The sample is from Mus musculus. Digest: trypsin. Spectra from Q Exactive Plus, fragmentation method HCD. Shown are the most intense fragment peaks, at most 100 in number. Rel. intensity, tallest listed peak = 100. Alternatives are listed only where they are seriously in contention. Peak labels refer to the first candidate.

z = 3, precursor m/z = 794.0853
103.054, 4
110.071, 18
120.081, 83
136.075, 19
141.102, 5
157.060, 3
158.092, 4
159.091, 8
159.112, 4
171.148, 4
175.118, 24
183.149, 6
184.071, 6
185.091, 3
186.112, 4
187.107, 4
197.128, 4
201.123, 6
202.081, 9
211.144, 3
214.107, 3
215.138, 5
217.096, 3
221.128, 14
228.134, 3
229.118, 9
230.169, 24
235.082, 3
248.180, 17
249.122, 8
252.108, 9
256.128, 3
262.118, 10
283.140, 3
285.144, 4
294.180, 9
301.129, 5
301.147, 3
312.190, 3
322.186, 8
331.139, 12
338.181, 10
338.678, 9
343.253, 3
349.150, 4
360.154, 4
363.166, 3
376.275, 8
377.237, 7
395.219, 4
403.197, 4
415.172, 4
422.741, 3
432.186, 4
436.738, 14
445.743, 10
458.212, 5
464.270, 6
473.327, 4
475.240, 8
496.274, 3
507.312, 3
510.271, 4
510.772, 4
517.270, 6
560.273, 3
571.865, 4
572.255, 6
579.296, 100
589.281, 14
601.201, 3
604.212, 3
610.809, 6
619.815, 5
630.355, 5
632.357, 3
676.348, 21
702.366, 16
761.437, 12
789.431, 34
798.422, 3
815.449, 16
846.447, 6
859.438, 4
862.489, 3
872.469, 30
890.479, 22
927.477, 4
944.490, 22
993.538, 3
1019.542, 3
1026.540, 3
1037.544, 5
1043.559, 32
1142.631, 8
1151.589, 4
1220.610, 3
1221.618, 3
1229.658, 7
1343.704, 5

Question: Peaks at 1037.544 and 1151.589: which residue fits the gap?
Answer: For a gap of 114.045, the match is asparagine (N), with residue mass 114.043.

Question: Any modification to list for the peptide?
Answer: Yes, the peptide bears a TMT 6/10/11-plex tag on the N-terminus.

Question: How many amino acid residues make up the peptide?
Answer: 18 residues in total.

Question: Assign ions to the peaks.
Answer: 579.30 = b(3), 120.08 = imm F, 789.43 = b(5), 1043.56 = y(8), 872.47 = b(6)-H2O, 230.17 = cleaved tag, 175.12 = y(1), 944.49 = y(7), 890.48 = b(6), 676.35 = b(4), 136.08 = imm Y, 110.07 = imm H, 702.37 = y(5), 815.45 = y(6), 589.28 = y(4), 221.13 = internal TF-CO, 761.44 = a(5), 331.14 = internal FNS-H2O, 338.18 = y(2), 262.12 = internal FN, 202.08 = internal NS, 229.12 = internal VE, 252.11 = internal NH, 294.18 = internal PLT-H2O, 1142.63 = y(9), 249.12 = internal TF, 475.24 = y(3), 1229.66 = y(10), 377.24 = b(1), 201.12 = internal VE-CO, 183.15 = internal PL-CO, 464.27 = b(2), 572.26 = y(4)-NH3, 184.07 = internal NS-H2O, 1037.54 = b(7), 215.14 = internal LT, 458.21 = y(3)-NH3, 1343.70 = y(11), 301.13 = internal HY, 159.11 = internal SV-CO, 158.09 = y(1)-NH3, 1151.59 = b(8), 187.11 = internal SV, 349.15 = internal FNS, 197.13 = internal LT-H2O, 415.17 = internal NHY, 1221.62 = b(9)-H2O isotope, 312.19 = internal PLT, 301.15 = internal NSV, 363.17 = internal TFN, 1220.61 = b(9)-H2O, 1026.54 = y(8)-NH3, 1019.54 = b(7)-H2O, 862.49 = a(6), 228.13 = internal IN, 798.42 = y(6)-NH3, 283.14 = internal NSV-H2O, 211.14 = internal PL

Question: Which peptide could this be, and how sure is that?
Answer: (+229.16)-FSDPLTFNSVVELINHYR
Assignment confidence: 99%

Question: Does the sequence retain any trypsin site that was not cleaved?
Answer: Missed sites: 0.